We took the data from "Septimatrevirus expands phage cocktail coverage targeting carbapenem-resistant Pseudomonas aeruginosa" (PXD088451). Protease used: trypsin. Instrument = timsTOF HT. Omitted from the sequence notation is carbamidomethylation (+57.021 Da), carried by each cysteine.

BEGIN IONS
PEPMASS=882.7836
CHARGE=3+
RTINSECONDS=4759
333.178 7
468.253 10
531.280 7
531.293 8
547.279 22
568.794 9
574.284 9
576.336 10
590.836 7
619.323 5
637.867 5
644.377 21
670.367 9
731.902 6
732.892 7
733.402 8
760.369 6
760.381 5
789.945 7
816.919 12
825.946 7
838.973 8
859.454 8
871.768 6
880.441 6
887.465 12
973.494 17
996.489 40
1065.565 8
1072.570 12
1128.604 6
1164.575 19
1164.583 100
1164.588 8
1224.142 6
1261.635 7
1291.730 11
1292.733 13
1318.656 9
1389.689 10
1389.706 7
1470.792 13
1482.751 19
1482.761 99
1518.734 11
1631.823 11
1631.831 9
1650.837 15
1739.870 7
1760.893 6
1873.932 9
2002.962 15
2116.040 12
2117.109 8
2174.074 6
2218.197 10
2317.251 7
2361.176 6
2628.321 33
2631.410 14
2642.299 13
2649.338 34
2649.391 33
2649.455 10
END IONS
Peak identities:
| m/z | ion |
|---|---|
| 531.293 | y5 |
| 547.279 | b9++ |
| 574.284 | b10-NH3++ |
| 644.377 | y6 |
| 670.367 | b5 |
| 816.919 | y16-H2O++ |
| 880.441 | b16++ |
| 887.465 | y8 |
| 996.489 | b8 |
| 1128.604 | y10 |
| 1164.583 | b10 |
| 1261.635 | b11 |
| 1318.656 | b12 |
| 1389.689 | b13 |
| 1482.751 | y14 |
| 1518.734 | b14 |
| 1631.823 | b15 |
| 1650.837 | y16 |
| 1873.932 | b17 |
| 2002.962 | b18 |
| 2116.040 | b19 |
| 2361.176 | y22 |
Candidate sequences:
* VWLRDPDNPAPGAELQNELGDLAR, 0.99
Share of listed intensity explained: 41%
Bond coverage: 14 of 23
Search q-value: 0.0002
Order not shown by the fragments: V1-W2, L3-D5, P6-N8, G20-R24